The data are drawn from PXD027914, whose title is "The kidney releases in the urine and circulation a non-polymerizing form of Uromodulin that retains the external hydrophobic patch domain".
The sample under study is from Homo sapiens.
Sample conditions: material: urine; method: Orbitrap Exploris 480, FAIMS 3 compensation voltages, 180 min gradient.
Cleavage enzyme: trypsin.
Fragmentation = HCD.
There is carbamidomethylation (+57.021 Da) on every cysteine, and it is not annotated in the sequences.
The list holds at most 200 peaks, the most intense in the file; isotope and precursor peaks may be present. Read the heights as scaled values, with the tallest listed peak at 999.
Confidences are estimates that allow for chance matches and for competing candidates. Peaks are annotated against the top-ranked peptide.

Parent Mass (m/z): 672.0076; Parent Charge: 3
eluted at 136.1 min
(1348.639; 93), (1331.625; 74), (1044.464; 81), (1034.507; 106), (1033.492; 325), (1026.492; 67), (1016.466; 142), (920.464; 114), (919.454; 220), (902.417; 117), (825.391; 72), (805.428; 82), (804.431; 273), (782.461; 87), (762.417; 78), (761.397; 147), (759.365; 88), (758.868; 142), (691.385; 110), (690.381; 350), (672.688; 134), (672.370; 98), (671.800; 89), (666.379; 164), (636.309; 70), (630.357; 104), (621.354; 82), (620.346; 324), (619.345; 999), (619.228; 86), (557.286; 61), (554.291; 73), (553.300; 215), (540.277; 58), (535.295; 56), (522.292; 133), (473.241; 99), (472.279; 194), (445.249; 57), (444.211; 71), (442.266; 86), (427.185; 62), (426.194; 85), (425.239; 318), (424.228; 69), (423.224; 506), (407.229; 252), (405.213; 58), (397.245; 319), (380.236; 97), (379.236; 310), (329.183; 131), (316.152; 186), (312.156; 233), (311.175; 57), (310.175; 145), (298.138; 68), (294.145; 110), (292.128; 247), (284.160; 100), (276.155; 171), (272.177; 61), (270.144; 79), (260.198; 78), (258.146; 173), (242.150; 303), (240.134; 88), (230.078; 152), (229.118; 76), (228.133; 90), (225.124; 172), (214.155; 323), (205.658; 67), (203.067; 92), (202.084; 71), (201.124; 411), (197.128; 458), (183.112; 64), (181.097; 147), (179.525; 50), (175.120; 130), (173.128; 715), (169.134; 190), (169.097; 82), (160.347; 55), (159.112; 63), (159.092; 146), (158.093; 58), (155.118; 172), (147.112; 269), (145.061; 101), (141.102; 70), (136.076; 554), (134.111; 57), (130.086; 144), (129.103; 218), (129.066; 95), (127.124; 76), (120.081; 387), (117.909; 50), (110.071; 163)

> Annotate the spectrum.
* 619.345 = y5
* 173.128 = LS-CO internal
* 423.224 = y3
* 197.128 = a2
* 201.124 = LS internal
* 120.081 = Imm-F
* 690.381 = y6
* 1033.492 = y9
* 620.346 = y5 isotope
* 214.155 = IQ-CO internal
* 397.245 = a4
* 425.239 = b4
* 242.150 = IQ internal
* 804.431 = y7
* 147.112 = y1
* 407.229 = b4-H2O
* 312.156 = b3
* 919.454 = y8
* 129.103 = y1-H2O
* 553.300 = b5
* 316.152 = ISD internal
* 258.146 = y2-H2O
* 225.124 = b2
* 276.155 = y2
* 666.379 = b6
* 230.078 = ND internal
* 310.175 = y5^2
* 130.086 = y1-NH3
* 1016.466 = y9-NH3
* 522.292 = y4
* 329.183 = SIQ internal
* 902.417 = y8-NH3
* 920.464 = y8 isotope
* 294.145 = b3-H2O
* 691.385 = y6 isotope
* 284.160 = a3
* 473.241 = PVFE internal
* 1348.639 = y12
* 203.067 = SD internal
* 228.133 = IN internal
* 442.266 = LSIQ internal
* 169.097 = AP internal
* 621.354 = y5 2nd isotope
* 805.428 = y7 isotope
* 229.118 = DI internal
* 1331.625 = y12-NH3
* 202.084 = ND-CO internal
* 444.211 = QISD internal
* 141.102 = AP-CO internal
* 424.228 = y3 isotope
* 298.138 = ISD-H2O internal
* 183.112 = LS-H2O internal
* 405.213 = y3-H2O
* 535.295 = b5-H2O

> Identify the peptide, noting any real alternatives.
(pyro)-QLSIQISDINDNAPVFEK - near certain, 99%